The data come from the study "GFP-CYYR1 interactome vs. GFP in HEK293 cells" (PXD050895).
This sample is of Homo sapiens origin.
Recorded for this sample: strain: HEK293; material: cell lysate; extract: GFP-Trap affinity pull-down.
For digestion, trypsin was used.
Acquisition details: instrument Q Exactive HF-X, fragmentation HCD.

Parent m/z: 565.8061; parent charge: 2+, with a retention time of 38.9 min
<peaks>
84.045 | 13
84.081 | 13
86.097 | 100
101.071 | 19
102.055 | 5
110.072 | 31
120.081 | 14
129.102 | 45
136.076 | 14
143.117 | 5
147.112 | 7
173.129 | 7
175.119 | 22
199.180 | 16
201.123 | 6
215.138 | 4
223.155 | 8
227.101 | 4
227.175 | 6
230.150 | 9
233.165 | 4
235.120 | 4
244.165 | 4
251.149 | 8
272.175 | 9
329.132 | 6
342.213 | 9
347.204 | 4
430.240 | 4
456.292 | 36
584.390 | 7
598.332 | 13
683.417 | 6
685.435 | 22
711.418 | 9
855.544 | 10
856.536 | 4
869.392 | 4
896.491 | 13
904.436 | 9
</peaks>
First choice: LLSADADGQIK
How sure: possible, 60%
Precursor neutral mass: 1129.598 Da
Fragment matches: 84.045 is imm. Q-NH3, 84.081 is imm. K-NH3, 86.097 is imm. L/I, 101.071 is imm. Q, 129.102 is y1-H2O, 147.112 is y1, 199.180 is a2, 227.175 is b2, 904.436 is y9
Probable co-eluting peptide: VLRDNIQGITKPAIR/3 at m/z 565.34, with 175.119 is y1, 456.292 is y4, 584.390 is y5, 598.332 is b5, 685.435 is y6, 711.418 is b6, 855.544 is y8, 896.491 is b8